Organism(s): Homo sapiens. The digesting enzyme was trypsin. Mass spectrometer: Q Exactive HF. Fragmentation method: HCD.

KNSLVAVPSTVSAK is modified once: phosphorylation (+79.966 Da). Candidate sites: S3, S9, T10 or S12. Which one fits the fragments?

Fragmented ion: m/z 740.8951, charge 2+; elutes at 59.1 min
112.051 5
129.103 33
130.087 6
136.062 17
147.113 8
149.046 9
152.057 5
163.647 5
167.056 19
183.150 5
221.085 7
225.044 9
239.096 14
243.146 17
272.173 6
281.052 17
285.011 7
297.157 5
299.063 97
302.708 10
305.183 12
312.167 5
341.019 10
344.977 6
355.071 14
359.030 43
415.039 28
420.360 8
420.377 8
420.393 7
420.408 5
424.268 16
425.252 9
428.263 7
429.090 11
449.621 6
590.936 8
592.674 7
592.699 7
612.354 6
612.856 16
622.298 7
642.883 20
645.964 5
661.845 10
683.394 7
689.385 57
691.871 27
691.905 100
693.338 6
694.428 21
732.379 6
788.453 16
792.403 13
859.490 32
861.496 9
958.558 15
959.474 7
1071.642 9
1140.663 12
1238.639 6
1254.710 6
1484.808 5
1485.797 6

The location is S3: KNS[Phospho]LVAVPSTVSAK. Take y7 at 689.385, y8 at 788.453 and y9 at 859.490: this evidence fits S3 and not S9. The signal assigned to y7 at 689.385, y8 at 788.453 and y9 at 859.490 is compatible with S3 and not with T10. Evidence: y7 at 689.385, y8 at 788.453 and y9 at 859.490. Fits S3. Does not fit S12.

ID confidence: confident
Peak labels: precursor-H3PO4^2 691.905, y7 689.385, y1-H2O 129.103, y9 859.490, b7-H3PO4 694.428, b2 243.146, y8 788.453, y10 958.558, b7 792.403, y3 305.183, y12-H3PO4 1140.663, y11 1071.642, b4-H3PO4 425.252, y1 147.113, b5 622.298, precursor-NH3^2 732.379, y13-H3PO4 1254.710, b6 693.338, y1-NH3 130.087, y12 1238.639, b3-H3PO4 312.167